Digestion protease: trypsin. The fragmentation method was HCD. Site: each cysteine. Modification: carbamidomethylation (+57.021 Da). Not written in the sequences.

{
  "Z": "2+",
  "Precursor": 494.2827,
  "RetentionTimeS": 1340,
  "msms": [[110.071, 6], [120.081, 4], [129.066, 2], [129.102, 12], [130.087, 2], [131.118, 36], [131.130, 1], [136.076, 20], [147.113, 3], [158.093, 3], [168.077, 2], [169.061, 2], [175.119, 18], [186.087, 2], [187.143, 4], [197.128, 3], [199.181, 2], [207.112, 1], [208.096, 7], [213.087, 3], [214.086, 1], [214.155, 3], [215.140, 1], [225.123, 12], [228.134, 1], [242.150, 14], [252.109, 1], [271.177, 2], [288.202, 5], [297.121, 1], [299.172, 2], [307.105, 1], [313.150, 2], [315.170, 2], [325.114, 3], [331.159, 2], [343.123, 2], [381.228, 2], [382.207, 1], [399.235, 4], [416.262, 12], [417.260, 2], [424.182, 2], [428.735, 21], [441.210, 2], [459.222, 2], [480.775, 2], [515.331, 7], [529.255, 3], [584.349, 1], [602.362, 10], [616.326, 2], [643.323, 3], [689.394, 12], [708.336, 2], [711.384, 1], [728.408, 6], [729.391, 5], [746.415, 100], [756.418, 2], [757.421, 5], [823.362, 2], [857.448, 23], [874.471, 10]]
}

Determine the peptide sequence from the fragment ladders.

The neutral mass is 986.551 Da for the 2+ precursor at m/z 494.2827.

y series, read from the C-terminus, starting from water plus a proton (19.018):
y1 175.119: +156.101 = R
y2 288.202: +113.083 = L/I
y3 416.262: +128.060 = Q
y4 515.331: +99.069 = V
y5 602.362: +87.031 = S
y6 689.394: +87.032 = S
y7 746.415: +57.021 = G
y8 874.471: +128.056 = Q
Delta mass, final y ion to intact peptide (MH+): 113.09 = L/I

From a start of one proton (1.007), the b ions read from the N-terminal end:
b2 242.150: +241.143 = tentatively L/I + Q, order unknown
b3 299.172: +57.022 = G

The peptide in the match is LQGSSVQLR, at 986.551 Da by calculation. Telling L from I takes more than these masses.

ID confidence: 0.99
Fragment assignments: 158.09: y1-NH3, 175.12: y1, 186.09: int QG, 214.16: a2, 225.12: b2-NH3, 228.13: int VQ, 242.15: b2, 271.18: a3, 288.20: y2, 299.17: b3, 331.16: int GSSV, 399.24: y3-NH3, 416.26: y3, 428.74: y8-H2O^2, 515.33: y4, 584.35: y5-H2O, 602.36: y5, 689.39: y6, 728.41: y7-H2O, 729.39: y7-NH3, 746.42: y7, 857.45: y8-NH3, 874.47: y8